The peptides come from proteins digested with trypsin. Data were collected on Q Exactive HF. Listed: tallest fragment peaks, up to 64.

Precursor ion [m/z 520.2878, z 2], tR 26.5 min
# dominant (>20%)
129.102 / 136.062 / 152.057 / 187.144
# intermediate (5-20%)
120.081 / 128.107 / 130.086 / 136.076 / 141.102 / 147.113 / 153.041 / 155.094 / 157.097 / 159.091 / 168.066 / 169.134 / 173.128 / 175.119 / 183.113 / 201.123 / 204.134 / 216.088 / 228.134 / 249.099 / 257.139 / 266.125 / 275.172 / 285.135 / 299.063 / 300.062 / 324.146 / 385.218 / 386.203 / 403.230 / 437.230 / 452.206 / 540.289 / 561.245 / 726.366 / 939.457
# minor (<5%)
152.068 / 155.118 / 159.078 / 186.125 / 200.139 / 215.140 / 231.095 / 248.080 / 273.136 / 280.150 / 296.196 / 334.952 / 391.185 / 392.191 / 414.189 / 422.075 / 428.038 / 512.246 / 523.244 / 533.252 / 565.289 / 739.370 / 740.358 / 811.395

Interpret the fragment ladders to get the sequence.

Precursor m/z = 520.2878, charge = 2+, neutral mass = 1038.561 Da.

Series: y; read from: C-terminus; start: water plus a proton (19.018):
y1 147.113: +128.095 = K
y2 204.134: +57.021 = G
y3 275.172: +71.038 = A
y4 403.230: +128.058 = Q
y5 540.289: +137.059 = H
y6 726.366: +186.077 = W
From the end of the y ladder to the whole peptide (MH+): 313.20 = a gap, left open

That gives [gap 313.20]WHQAGK; these steps do not settle the rest.

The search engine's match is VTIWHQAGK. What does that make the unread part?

VTI accounts for the 313.20 gap (calc. 313.200).
The peptide's calculated mass is 1038.561 Da.

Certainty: secure
Assigned peaks:
  147.113 y1+
  204.134 y2+
  275.172 y3+
  403.230 y4+
  540.289 y5+
  726.366 y6+
  201.123 b2+
  129.102 y1-H2O+
  130.086 y1-NH3+
  186.125 y2-H2O+
  385.218 y4-H2O+
  386.203 y4-NH3+
  183.113 b2-H2O+
  296.196 b3-H2O+
  173.128 a2+
  437.230 internal IWH
  452.206 internal WHQ
  523.244 internal WHQA
  565.289 internal IWHQ
  159.091 W immonium